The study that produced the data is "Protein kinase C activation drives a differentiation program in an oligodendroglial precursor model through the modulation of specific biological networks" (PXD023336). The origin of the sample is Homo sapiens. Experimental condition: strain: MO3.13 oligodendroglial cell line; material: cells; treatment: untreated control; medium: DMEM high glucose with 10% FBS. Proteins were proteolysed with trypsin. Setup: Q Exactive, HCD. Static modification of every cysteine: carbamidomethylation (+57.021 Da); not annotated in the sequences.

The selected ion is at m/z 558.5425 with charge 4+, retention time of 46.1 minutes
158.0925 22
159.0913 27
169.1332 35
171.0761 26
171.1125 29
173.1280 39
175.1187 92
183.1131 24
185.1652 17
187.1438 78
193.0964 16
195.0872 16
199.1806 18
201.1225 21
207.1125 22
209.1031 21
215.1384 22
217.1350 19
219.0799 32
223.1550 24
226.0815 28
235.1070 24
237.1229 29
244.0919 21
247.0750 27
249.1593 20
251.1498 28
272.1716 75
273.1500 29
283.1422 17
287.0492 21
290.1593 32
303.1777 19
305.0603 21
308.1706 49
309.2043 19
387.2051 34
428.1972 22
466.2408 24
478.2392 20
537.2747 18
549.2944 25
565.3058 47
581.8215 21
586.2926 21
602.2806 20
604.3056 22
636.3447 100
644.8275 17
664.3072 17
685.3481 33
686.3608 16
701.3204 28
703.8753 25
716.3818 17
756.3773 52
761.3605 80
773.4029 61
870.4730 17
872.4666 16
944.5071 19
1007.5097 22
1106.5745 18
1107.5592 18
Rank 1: AVHLQGHEGPVYAVHAVYQR - very strong, 99%
Mods: none
Chemical formula: C101H151N31O27
Bonds covered: 12 of 19
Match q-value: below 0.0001
Neutral mass: 2230.141 Da
Order taken from the database: A1-V2, Q5-V11
Assigned peaks:
y1-NH3	158.0925
b2	171.1125
y1	175.1187
b3-H2O	290.1593
y2	303.1777
b3	308.1706
y6++	387.2051
y3	466.2408
y4	565.3058
y16+++	604.3056
y5	636.3447
b12++	644.8275
y6-NH3	756.3773
y6	773.4029
y7	872.4666
y9	1106.5745
b11-H2O	1107.5592